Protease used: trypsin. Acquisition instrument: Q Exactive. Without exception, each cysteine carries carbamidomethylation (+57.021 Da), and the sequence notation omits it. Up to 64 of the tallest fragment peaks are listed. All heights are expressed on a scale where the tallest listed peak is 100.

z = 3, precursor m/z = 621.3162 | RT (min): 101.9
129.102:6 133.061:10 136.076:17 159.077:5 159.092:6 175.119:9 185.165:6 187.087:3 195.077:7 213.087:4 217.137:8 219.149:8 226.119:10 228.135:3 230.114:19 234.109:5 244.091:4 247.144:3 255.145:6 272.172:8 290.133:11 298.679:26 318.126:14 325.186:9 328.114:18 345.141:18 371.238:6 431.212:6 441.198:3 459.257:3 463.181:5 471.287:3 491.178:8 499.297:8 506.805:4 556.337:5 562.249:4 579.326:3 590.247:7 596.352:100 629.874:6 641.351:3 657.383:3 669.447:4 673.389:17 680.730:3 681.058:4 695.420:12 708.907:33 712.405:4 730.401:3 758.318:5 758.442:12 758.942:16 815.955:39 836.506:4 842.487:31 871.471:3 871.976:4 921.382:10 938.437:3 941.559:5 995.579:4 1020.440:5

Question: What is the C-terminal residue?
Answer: Arginine [R].

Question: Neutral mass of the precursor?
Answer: 1860.927 Da, from (m/z − 1.00728) × 3.

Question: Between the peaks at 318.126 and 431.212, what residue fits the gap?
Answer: The spacing comes out at 113.086. That corresponds to leucine or isoleucine (L/I), residue mass 113.084.

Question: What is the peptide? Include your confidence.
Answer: MWLPDDYVFVPQVPR
How sure: 99%

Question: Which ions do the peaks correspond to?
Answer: 596.352 = y5+, 842.487 = y7+, 298.679 = y5++, 328.114 = internal PDD, 136.076 = immonium Y, 318.126 = b2+, 695.420 = y6+, 290.133 = a2+, 226.119 = internal PQ, 921.382 = b7+, 325.186 = internal VPQ, 175.119 = y1+, 272.172 = y2+, 491.178 = internal PDDY, 499.297 = y4+, 219.149 = internal VF-CO, 590.247 = internal PDDYV, 255.145 = y2-NH3+, 159.092 = immonium W, 431.212 = b3+, 371.238 = y3+, 1020.440 = b8+, 758.318 = b6+, 941.559 = y8+, 213.087 = internal PD, 579.326 = y5-NH3+, 228.135 = internal QV, 247.144 = internal VF, 471.287 = y8++, 441.198 = internal LPDD

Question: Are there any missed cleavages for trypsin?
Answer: Zero.

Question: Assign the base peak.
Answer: That's y5+ at m/z 596.352, in other words the last 5 residues (PQVPR), charge 1+.

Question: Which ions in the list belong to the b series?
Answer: b2, b3, b6, b7 and b8.